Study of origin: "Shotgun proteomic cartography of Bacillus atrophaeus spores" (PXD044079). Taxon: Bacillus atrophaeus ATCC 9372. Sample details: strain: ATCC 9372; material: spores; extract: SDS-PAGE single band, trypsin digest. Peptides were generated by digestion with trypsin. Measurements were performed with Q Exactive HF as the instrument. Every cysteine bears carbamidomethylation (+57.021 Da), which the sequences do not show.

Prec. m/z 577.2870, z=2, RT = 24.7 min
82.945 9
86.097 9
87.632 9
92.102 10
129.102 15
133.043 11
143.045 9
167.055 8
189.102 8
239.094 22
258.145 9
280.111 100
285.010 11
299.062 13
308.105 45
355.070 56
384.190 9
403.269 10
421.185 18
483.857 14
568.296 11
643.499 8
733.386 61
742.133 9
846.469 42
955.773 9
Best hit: CFIGGTDKQK
Confidence in the match: 90%
Next best: none
Modified residues: only the fixed ones | Chemical formula: C49H80N14O16S | Precursor error: -0.3 ppm | Cleavages seen: 3 of 9 | Precursor neutral mass: 1152.559 Da
Annotated peaks: 403.269: y3 | 733.386: y7 | 846.469: y8 | 308.105: b2 | 421.185: b3 | 129.102: y1-H2O | 258.145: y2-NH3 | 133.043: a1 | 280.111: a2 | 86.097: immonium L/I